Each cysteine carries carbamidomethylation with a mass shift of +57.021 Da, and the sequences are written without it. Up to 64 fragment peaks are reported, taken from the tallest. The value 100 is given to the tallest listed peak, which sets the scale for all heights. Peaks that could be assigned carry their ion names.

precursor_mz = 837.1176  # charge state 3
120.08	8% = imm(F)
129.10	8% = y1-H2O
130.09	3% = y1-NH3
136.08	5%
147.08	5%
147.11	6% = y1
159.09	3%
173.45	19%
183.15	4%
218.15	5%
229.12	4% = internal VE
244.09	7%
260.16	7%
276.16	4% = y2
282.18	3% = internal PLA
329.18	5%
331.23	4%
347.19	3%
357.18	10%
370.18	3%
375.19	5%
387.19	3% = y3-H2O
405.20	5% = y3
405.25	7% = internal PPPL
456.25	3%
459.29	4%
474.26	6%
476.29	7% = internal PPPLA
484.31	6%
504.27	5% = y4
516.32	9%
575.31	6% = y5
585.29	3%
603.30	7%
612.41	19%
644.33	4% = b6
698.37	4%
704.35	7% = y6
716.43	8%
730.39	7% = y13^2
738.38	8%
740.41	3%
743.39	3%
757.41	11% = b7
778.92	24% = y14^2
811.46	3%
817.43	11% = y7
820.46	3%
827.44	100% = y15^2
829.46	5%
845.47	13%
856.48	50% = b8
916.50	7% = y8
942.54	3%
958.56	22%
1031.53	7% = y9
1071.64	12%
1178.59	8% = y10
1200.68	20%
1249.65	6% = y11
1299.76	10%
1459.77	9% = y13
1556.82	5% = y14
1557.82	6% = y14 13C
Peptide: DEKTGLLVPPPLAFDVLEAVEEK [firm]
Theoretical neutral mass: 2508.3363 Da
Mass error: -2.1 ppm
Matched intensity: 56%
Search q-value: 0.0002
Measured neutral mass: 2508.331 Da
Residues whose order the peaks leave open: D1-L6, P11-L12

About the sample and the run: Experimental condition: organism: mouse cecal microbiota; treatment: 100% U-13C glucose labelling; medium: deoxygenated M9 medium with 0.3 g/L sodium thioglycolate; setting: anaerobic incubation. Peptides were produced with trypsin as the protease. Acquisition details: instrument Orbitrap Fusion Lumos, fragmentation HCD.